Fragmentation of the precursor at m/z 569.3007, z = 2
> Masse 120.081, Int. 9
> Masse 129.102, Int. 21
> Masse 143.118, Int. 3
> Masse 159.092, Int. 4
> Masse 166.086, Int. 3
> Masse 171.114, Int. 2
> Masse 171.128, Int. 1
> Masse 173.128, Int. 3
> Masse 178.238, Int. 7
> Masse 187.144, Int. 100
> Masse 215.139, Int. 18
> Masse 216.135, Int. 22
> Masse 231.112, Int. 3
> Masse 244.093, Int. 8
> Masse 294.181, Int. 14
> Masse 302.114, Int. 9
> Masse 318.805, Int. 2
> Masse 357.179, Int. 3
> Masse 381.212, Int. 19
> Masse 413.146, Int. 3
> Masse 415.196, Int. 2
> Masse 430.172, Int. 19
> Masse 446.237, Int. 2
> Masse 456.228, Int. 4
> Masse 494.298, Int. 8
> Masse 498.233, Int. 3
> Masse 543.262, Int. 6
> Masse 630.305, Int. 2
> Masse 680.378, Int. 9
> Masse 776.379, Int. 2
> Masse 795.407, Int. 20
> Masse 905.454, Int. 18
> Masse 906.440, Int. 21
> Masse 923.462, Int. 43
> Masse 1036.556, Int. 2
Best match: TLQDWISKF (prob. 0.99)
Modified residues: none
Theoretical neutral mass: 1136.5866 Da
Error: +0.2 ppm
Explained intensity: 85%
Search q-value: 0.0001
Annotation: 166.086 y1; 294.181 y2; 381.212 y3; 494.298 y4; 680.378 y5; 795.407 y6; 923.462 y7; 1036.556 y8; 215.139 b2; 905.454 y7-H2O; 906.440 y7-NH3; 187.144 a2; 216.135 SK internal; 244.093 QD internal; 302.114 DW internal; 357.179 LQD internal; 415.196 DWI internal; 430.172 QDW internal; 120.081 imm(F); 159.092 imm(W)

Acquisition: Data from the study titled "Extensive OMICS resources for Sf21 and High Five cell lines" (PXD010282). Organisms in this study: Spodoptera frugiperda and Trichoplusia ni. The sample: strain: High Five; material: cells; extract: tryptic peptides, high pH reversed-phase prefractionated; method: MaxQuant Andromeda peak list, HCD FTMS. Enzyme: trypsin. Multiply charged fragments may be listed at their singly charged m/z, since the data were charge-deconvoluted.